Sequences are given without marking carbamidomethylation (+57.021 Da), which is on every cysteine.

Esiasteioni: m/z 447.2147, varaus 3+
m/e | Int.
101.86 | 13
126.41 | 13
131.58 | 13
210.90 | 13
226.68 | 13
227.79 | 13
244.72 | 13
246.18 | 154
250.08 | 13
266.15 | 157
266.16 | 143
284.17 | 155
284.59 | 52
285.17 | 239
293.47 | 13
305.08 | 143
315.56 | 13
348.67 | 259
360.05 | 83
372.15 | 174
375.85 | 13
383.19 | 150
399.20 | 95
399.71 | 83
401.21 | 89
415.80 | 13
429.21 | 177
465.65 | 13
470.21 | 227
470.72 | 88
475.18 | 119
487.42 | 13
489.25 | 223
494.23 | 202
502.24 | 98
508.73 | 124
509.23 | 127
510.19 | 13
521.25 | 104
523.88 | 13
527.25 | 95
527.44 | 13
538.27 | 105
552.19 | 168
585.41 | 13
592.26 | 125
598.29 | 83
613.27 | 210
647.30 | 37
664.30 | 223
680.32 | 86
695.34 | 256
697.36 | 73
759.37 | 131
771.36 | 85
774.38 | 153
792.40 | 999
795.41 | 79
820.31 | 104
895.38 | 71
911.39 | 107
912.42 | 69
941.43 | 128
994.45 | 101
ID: TVAEM(ox)PPAQDHK - very strong
Mods: oxidation on M5
Molecular formula: C56H90N16O20S
Theoretical neutral mass: 1338.6238 Da
Explained intensity: 35%
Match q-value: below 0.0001
From protein: Trifunctional purine biosynthetic protein adenosine-3 (Gart, Q64737)
Protein positions: 208-219
Observed mass: 1338.622 Da
Peaks accounted for:
266.15: internal PPA
284.17: y2
383.19: b4-H2O
399.20: y3
401.21: b4
509.23: internal PPAQD
527.25: y4
598.29: y5
695.34: y6
774.38: y7-H2O
792.40: y7
941.43: b9

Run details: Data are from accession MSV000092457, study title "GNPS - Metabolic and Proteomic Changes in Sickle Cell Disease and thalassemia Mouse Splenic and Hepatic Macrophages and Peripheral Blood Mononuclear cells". Taxon: Mus musculus. Digestion was done with trypsin. Instrument for these spectra: timsTOF Pro 2.